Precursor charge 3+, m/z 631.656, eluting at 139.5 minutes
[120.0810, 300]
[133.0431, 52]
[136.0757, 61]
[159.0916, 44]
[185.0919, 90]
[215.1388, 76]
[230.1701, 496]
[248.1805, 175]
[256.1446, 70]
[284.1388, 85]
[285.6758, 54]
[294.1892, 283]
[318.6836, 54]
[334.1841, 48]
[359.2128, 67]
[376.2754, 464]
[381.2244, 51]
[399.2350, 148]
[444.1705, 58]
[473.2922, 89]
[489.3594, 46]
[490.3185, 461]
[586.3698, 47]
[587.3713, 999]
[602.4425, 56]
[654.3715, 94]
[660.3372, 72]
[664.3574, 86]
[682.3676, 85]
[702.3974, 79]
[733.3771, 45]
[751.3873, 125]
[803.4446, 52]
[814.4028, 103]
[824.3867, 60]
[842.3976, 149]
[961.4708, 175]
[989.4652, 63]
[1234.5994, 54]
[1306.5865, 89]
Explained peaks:
| m/z | ion |
|---|---|
| 376.2754 | y1 +K(tmt) |
| 490.3185 | y2 +N |
| 587.3713 | y3 +P |
| 294.1892 | y3++ |
| 702.3974 | y4 +D |
| 803.4446 | y5 +T |
| 399.2350 | b3 +ELR |
| 682.3676 | b5 +PW |
| 842.3976 | b6 +C(cam) |
| 989.4652 | b7 +F |
| 1306.5865 | b10 +TTD |
| 473.2922 | y2-NH3 |
| 285.6758 | y3-NH3++ |
| 381.2244 | b3-H2O |
| 664.3574 | b5-H2O |
| 824.3867 | b6-H2O |
| 215.1388 | a2 |
| 654.3715 | a5 |
| 814.4028 | a6 |
| 961.4708 | a7 |
| 256.1446 | PW-CO internal |
| 284.1388 | PW internal |
| 444.1705 | PWC(cam) internal |
| 120.0810 | imm. F |
| 133.0431 | imm. C(cam) |
| 159.0916 | imm. W |
| 230.1701 | cleaved tag |
What it could be:
#1 ELRPWC(cam)FTTDPNK(tmt) - 0.99
Modifications: carbamidomethylation on C6 and a TMT 6/10/11-plex tag on K13; Formula: C82[13C]4H130N21[15N]O24S; Calculated monoisotopic mass: 1891.9454 Da; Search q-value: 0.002; Source protein: Plasminogen (PLG, P00747); Protein positions: 240-252; Stretches of unproven order: E1-R3, P4-W5

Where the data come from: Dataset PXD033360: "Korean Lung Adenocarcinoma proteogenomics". The sample derives from Homo sapiens. Proteogenomic study of lung adenocarcinoma in never-smokers lacking EGFR and ALK alterations, integrating genome, transcriptome and TMT-based proteome and phosphoproteome of tumors and adjacent normal tissue. Tumors were classified into proliferation, immune, angiogenesis and metabolism subgroups with distinct outcomes. Each run is one high-pH fraction of a TMT 10-plex set mixing several patients' samples. Conditions of this sample: material: lung tissue; clinical group: never-smoker lung adenocarcinoma without EGFR or ALK alteration; extract: tryptic peptides, high-pH reversed-phase fraction, global proteome; fraction: 15. The peptides come from proteins digested with trypsin. Run on Q Exactive, fragmented with HCD.